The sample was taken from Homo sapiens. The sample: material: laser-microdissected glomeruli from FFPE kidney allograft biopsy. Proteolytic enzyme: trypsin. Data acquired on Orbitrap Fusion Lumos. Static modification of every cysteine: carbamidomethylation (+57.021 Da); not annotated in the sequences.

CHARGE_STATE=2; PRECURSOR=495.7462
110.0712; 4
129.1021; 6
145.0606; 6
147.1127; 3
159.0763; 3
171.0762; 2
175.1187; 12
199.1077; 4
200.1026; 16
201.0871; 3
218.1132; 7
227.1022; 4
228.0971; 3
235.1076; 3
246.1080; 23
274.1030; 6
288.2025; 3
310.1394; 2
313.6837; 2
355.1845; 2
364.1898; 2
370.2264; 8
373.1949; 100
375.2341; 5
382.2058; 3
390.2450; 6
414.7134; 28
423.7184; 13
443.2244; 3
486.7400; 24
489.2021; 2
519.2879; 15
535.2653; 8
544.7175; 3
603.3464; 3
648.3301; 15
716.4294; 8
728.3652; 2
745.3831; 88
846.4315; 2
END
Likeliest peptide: SGTPEESKR
Probability correct: 99%
Formula: C39H67N13O17
Calculated mass: 989.4778 Da
Cleavages seen: 6 of 8
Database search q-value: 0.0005
Organism: Homo sapiens
Observed mass: 989.478 Da
Specificity: one end was not made by the enzyme
Order not shown by the fragments: S1-G2, S7-K8
Identified fragments: 145.0606 [b2]; 159.0763 [int GT]; 175.1187 [y1]; 199.1077 [int TP]; 218.1132 [a3]; 227.1022 [int PE]; 228.0971 [b3-H2O]; 246.1080 [b3]; 364.1898 [y6-H2O++]; 373.1949 [y6++]; 390.2450 [y3]; 414.7134 [y7-H2O++]; 423.7184 [y7++]; 443.2244 [y8-H2O++]; 486.7400 [p-H2O++]; 519.2879 [y4]; 648.3301 [y5]; 745.3831 [y6]; 846.4315 [y7]